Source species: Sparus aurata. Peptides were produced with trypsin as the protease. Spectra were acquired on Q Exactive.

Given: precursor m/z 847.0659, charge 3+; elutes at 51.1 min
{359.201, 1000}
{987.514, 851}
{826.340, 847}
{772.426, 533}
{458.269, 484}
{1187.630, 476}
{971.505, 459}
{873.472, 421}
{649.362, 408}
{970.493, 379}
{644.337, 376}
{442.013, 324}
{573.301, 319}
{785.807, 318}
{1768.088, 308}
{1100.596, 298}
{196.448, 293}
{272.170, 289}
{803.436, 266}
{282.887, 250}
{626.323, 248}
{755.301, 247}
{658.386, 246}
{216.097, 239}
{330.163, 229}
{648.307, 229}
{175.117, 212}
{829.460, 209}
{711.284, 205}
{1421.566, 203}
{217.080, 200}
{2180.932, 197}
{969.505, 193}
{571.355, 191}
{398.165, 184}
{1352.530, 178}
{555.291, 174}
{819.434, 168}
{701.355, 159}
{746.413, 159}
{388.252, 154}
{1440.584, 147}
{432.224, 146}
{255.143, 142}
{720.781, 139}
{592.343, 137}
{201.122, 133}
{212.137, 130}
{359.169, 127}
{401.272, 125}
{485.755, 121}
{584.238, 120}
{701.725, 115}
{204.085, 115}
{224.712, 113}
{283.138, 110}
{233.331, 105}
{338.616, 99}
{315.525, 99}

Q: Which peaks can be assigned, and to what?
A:
ion	m/z
y1 +R	175.12
y2 +P	272.17
y3 +S	359.20
y4 +V	458.27
y5 +L	571.36
y6 +S	658.39
y7 +N	772.43
y8 +T	873.47
y9 +N	987.51
y10 +I	1100.60
y11 +S	1187.63
b2 +TN	216.10
b6	584.24
b8 +GN	755.30
b9 +A	826.34
b14	1352.53
y2-NH3	255.14
y9-H2O	969.51
y9-NH3	970.49
b15-H2O	1421.57
b15-H2O^2+	711.28
SI internal	201.12
ES internal	217.08
NAP internal	283.14
ESI internal	330.16
PAND internal	398.17
y9-NH3 M+1	971.51

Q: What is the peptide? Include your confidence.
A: TNSGSHGNAPANDESINTNSLVSPR, probability 99%